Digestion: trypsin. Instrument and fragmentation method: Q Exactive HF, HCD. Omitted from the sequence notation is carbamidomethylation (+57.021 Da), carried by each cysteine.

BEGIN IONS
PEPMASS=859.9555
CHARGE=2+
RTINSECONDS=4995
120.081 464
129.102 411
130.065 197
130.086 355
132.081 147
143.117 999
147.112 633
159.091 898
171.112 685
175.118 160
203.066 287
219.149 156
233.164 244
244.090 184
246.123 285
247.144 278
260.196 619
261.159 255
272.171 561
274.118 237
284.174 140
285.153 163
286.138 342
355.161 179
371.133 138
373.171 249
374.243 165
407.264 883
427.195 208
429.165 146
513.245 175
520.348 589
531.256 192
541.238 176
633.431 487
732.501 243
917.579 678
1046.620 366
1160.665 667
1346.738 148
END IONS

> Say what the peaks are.
  147.11 y1
  260.20 y2
  407.26 y3
  520.35 y4
  633.43 y5
  732.50 y6
  917.58 y8
  1046.62 y9
  1160.67 y10
  1346.74 y11
  171.11 b2
  286.14 b3
  373.17 b4
  129.10 y1-H2O
  130.09 y1-NH3
  355.16 b4-H2O
  541.24 b5-H2O
  143.12 a2
  203.07 DS internal
  233.16 LF-CO internal
  244.09 NE internal
  246.12 SW-CO internal
  261.16 LF internal
  274.12 SW internal
  285.15 GQV internal
  374.24 LLF internal
  120.08 Imm-F
  159.09 Imm-W

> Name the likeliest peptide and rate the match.
GLDSWNEGQVLLFLK - 0.99